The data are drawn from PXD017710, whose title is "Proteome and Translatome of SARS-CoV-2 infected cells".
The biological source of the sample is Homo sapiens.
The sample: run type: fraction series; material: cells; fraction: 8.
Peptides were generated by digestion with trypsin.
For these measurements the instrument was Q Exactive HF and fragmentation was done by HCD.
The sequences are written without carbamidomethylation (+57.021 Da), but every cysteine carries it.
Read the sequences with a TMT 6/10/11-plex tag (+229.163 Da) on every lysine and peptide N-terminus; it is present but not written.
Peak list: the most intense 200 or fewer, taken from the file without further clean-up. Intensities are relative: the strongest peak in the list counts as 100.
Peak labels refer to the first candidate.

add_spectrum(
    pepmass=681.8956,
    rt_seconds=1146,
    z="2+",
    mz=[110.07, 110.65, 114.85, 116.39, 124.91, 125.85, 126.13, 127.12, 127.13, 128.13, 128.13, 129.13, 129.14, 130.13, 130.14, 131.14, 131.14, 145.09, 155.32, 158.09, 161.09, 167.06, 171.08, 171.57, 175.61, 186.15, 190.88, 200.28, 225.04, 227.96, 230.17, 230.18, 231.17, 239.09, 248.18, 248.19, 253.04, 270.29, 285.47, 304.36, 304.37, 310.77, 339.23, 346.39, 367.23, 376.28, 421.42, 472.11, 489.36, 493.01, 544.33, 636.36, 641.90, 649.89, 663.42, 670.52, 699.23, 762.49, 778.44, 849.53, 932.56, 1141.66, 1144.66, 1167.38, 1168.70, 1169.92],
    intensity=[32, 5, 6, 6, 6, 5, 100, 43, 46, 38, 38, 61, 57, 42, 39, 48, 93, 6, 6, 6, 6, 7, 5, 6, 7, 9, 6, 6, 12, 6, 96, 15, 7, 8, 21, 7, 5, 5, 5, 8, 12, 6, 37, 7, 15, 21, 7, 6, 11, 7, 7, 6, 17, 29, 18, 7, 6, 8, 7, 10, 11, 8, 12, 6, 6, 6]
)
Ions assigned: imm. H 110.07 | tag reporter 126.13 | tag reporter 127.12 | tag reporter 127.13 | tag reporter 128.13 | tag reporter 128.13 | tag reporter 129.13 | tag reporter 129.14 | tag reporter 130.13 | tag reporter 130.14 | tag reporter 131.14 | tag reporter 131.14 | tag ion 230.17 | tag ion isotope 231.17 | a1 339.23 | b1 367.23 | y1 376.28 | y2 489.36 | b4-CH4SO 636.36 | precursor-CH4SO 2+ 649.89 | y4 663.42 | y5 762.49 | y6 849.53 | y7-CH4SO 932.56
What it could be: {"HM[Oxidation]SVSSIK": "99%"}
PTMs: oxidation on M2
Molecular formula: C53[13C]8H105N13[15N]2O17S
Share of listed intensity explained: 74%
Bond coverage: 6 of 7
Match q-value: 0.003
Protein match: Replication protein A 32 kDa subunit (RPA2, P15927)
Position in protein: 236-243
Species: Homo sapiens
Measured neutral mass: 1361.777 Da